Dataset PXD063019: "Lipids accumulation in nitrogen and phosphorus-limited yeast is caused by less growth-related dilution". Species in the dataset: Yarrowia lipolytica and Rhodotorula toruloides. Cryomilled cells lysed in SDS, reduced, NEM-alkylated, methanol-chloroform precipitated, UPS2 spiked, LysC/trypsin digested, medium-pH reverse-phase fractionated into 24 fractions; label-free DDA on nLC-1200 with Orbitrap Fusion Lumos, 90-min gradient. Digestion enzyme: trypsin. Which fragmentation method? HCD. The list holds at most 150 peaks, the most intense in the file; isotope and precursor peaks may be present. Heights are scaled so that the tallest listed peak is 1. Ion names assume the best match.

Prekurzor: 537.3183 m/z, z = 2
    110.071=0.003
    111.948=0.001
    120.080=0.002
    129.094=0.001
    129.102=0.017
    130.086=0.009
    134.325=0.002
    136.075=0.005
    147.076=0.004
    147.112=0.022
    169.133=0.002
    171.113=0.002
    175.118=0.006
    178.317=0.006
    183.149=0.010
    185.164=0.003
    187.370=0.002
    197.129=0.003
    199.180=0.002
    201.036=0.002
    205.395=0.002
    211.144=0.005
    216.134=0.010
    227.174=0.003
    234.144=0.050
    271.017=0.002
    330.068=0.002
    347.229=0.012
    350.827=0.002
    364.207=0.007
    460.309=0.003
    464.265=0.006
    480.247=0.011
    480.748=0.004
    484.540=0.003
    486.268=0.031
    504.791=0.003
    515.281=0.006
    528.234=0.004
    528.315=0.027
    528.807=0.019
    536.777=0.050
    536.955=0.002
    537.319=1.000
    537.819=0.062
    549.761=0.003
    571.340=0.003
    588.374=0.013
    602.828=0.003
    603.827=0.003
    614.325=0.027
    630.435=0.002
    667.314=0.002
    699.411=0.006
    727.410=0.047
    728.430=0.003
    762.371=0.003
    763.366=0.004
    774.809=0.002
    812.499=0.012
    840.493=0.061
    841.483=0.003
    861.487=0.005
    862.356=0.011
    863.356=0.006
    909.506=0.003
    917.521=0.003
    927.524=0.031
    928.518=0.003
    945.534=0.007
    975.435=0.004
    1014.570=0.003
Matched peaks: 129.10 y1-H2O, 130.09 y1-NH3, 147.11 y1, 199.18 LL-CO internal, 216.13 y2-H2O, 227.17 LL internal, 234.14 y2, 347.23 y3, 364.21 b6++, 460.31 y4, 464.27 b8++, 486.27 b4, 528.32 prec-H2O++, 528.81 prec-NH3++, 537.32 prec++, 537.82 prec++ isotope, 571.34 y5-NH3, 588.37 y5, 614.33 b5, 699.41 a6, 727.41 b6, 812.50 a7, 840.49 b7, 909.51 b8-H2O, 917.52 y8, 927.52 b8
Peptide: RTLDQLLSK
Conf.: 99%
Modified residues: none
Mass error: -1.9 ppm
Intensity explained: 87%
Bonds covered: 6 of 8
Residues whose order the peaks leave open: T2-D4